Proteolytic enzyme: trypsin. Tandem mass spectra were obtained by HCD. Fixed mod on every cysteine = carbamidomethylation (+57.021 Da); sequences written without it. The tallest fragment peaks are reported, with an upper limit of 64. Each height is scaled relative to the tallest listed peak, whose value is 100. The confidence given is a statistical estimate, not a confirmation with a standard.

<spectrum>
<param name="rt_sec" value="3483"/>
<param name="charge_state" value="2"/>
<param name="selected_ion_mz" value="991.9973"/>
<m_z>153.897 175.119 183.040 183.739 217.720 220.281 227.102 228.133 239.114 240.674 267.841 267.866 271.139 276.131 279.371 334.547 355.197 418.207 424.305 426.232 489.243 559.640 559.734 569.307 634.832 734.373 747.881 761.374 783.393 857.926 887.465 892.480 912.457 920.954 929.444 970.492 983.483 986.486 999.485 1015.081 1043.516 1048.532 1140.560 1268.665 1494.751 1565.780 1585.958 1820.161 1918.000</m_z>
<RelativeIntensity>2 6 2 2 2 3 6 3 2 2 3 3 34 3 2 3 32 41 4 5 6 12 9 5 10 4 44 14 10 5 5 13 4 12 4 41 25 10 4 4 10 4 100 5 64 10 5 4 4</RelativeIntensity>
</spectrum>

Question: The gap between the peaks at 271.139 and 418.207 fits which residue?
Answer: Here the gap is 147.068, a match for phenylalanine (F) with its residue mass of 147.068.

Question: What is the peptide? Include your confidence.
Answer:
1) (carb)-VQFAPEKPGPQPSAETTR - secure, 99%

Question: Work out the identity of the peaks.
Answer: 1140.560 -> y11; 1494.751 -> y14; 747.881 -> y14++; 418.207 -> b3; 271.139 -> b2; 355.197 -> int. PEK; 983.483 -> p-NH3++; 761.374 -> y7; 920.954 -> y17++; 634.832 -> y12++; 986.486 -> y9; 1043.516 -> y10; 1565.780 -> y15; 783.393 -> y15++; 227.102 -> int. PE; 489.243 -> b4; 175.119 -> y1; 426.232 -> int. APEK; 1268.665 -> y12; 912.457 -> y17-NH3++; 276.131 -> int. QF

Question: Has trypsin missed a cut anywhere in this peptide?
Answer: The peptide contains none.

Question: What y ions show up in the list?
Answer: y1, y7, y9, y10, y11, y12, y14, y15 and y17.